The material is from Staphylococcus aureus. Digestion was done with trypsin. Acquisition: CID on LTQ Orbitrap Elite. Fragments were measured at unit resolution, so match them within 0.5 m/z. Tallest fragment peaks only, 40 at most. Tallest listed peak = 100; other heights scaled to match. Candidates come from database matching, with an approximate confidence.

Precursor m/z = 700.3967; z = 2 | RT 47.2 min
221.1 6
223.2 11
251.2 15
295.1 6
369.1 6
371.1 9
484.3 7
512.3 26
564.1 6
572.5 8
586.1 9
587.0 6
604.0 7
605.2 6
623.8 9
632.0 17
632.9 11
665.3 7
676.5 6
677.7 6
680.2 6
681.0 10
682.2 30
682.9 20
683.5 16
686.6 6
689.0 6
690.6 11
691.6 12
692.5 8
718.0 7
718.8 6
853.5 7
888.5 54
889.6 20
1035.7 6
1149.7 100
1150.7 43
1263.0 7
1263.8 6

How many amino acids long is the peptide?
Peptide length = 13 residues.

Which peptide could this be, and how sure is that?
HIGGFPVSGLFLR, 0.99

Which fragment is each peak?
mz,ion
888.5,y8
1035.7,y9
1149.7,y11
632.0,y12^2
251.2,b2
512.3,b5
690.6,b7-H2O
223.2,a2
484.3,a5
691.6,prec-H2O^2
889.6,y8 M+1
1150.7,y11 M+1

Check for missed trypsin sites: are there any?
No, none.